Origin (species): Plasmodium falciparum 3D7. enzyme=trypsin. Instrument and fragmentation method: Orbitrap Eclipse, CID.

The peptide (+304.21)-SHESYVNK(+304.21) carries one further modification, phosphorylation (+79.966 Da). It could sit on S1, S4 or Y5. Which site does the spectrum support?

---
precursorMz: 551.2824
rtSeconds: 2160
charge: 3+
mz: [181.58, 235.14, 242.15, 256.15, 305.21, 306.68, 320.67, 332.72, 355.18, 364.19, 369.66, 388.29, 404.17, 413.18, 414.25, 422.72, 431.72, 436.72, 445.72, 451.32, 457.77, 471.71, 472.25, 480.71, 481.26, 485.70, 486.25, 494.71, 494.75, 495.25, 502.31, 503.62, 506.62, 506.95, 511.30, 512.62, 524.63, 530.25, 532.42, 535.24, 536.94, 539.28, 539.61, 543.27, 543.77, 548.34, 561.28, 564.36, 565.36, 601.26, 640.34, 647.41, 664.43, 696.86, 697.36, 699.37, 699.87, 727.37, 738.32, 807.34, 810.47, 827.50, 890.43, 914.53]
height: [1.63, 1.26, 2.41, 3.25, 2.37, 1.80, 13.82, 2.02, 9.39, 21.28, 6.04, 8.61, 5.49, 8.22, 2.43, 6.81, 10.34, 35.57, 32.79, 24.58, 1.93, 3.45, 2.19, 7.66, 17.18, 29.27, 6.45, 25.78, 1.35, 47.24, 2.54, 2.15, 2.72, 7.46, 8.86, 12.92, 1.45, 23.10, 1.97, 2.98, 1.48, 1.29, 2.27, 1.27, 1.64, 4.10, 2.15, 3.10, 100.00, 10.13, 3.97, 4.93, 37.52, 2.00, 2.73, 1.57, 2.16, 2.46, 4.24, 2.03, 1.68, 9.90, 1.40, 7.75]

The site is S1, and the peptide is written (+304.21)-S(+79.97)HESYVNK(+304.21). There is a fit between b_3^2 at 369.66, b_3 at 738.32 and y_5 at 914.53 and S1, and none between b_3^2 at 369.66, b_3 at 738.32 and y_5 at 914.53 and S4. There is a fit between b_4^2 at 413.18, y_4 at 827.50 and y_5 at 914.53 and S1, and none between b_4^2 at 413.18, y_4 at 827.50 and y_5 at 914.53 and Y5.

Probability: 99%
Fragment ions: b_2-98^2 at 256.15 | cleaved tag at 305.21 | b_3-98^2 at 320.67 | y_3^2 at 332.72 | b_4-98^2 at 364.19 | b_3^2 at 369.66 | b_4-18^2 at 404.17 | b_4^2 at 413.18 | y_4^2 at 414.25 | b_5-98^2 at 445.72 | y_1 at 451.32 | y_5^2 at 457.77 | b_5-18^2 at 485.70 | b_5^2 at 494.71 | b_6-98^2 at 495.25 | b_2-98 at 511.30 | b_6-18^2 at 535.24 | y_2-17 at 548.34 | y_2 at 565.36 | b_7^2 at 601.26 | b_3-98 at 640.34 | y_3-17 at 647.41 | y_3 at 664.43 | b_4-98 at 727.37 | b_3 at 738.32 | b_4-18 at 807.34 | y_4-17 at 810.47 | y_4 at 827.50 | b_5-98 at 890.43 | y_5 at 914.53